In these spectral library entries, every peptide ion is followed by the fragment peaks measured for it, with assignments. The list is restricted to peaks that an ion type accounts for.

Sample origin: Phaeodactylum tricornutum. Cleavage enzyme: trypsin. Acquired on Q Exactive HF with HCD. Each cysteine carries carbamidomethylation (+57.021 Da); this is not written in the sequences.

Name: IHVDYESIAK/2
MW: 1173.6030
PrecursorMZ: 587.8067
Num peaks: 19
110.071 92 H immonium
129.102 71 y1-H2O
130.086 46 y1-NH3
136.076 52 Y immonium
147.113 47 y1
200.140 7 y2-H2O
209.140 30 internal HV-CO
218.150 44 y2
223.155 27 a2
237.135 26 internal HV
251.103 9 internal DY-CO
251.150 100 b2
279.098 8 internal DY
293.113 6 internal YE
350.220 10 b3
418.266 10 y4
825.402 11 y7
826.367 15 b7-H2O
924.464 32 y8
ID confidence: 95%

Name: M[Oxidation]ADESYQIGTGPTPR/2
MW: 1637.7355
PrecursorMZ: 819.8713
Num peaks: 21
102.055 8 E immonium
136.075 15 Y immonium
155.081 10 b2-CH4SO
175.119 42 y1
191.085 51 a2
219.079 49 b2
270.107 14 b3-CH4SO
272.171 15 y2
316.097 9 b3-H2O
334.105 16 b3
470.269 9 y4
527.290 37 y5
628.335 12 y6
685.365 100 y7
798.443 43 y8
926.496 50 y9
1089.561 31 y10
1176.594 33 y11
1305.637 17 y12
1420.645 15 y13
1421.656 17 y13+i
ID confidence: 99%